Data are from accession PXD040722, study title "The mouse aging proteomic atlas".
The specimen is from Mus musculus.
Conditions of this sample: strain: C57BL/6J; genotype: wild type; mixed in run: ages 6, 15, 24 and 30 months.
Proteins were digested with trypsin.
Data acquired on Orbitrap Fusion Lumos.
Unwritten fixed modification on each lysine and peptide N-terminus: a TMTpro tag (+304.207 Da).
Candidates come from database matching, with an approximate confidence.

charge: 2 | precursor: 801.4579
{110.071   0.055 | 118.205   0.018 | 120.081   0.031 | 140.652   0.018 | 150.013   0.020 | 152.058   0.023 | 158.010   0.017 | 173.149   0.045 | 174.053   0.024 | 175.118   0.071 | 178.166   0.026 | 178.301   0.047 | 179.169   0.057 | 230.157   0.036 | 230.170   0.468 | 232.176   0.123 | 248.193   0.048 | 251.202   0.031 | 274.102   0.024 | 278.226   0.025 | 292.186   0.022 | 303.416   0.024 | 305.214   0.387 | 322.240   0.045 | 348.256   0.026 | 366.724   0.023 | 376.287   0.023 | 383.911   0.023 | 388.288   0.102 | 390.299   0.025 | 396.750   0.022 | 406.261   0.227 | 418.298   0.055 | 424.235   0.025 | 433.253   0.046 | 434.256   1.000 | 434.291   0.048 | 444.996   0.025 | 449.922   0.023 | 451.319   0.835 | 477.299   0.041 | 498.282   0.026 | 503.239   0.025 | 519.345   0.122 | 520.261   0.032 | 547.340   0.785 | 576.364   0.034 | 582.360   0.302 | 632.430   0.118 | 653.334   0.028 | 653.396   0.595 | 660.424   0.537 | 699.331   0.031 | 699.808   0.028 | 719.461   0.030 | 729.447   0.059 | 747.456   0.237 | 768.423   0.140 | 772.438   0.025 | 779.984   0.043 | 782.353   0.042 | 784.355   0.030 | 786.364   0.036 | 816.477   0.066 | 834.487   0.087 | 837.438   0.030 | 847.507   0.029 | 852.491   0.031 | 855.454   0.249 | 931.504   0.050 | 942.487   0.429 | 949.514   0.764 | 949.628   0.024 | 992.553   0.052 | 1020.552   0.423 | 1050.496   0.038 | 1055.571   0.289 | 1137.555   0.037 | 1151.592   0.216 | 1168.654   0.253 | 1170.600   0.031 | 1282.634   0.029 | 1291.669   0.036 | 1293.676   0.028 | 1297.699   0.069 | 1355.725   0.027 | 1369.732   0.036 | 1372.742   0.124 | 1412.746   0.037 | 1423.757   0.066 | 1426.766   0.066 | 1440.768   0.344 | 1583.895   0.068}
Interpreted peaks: [(451.319, "y1 +K"), (582.360, "y2 +M"), (653.396, "y3 +A"), (768.423, "y4 +D"), (855.454, "y5 +S"), (942.487, "y6 +S"), (1055.571, "y7 +L"), (1168.654, "y8 +L"), (434.256, "b1 +E"), (547.340, "b2 +L"), (660.424, "b3 +L"), (747.456, "b4 +S"), (834.487, "b5 +S"), (949.514, "b6 +D"), (1020.552, "b7 +A"), (1151.592, "b8 +M"), (434.291, "y1-NH3"), (837.438, "y5-H2O"), (729.447, "b4-H2O"), (816.477, "b5-H2O"), (931.504, "b6-H2O"), (406.261, "a1"), (519.345, "a2"), (632.430, "a3"), (719.461, "a4"), (992.553, "a7"), (274.102, "internal SDA"), (305.214, "whole tag")]
Leading candidate: ELLSSDAMK (confidence 0.99)
Precursor mass error: +1.3 ppm; Bond coverage: 8 of 8; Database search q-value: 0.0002; Neutral mass: 1600.901 Da; Residues whose order the peaks leave open: none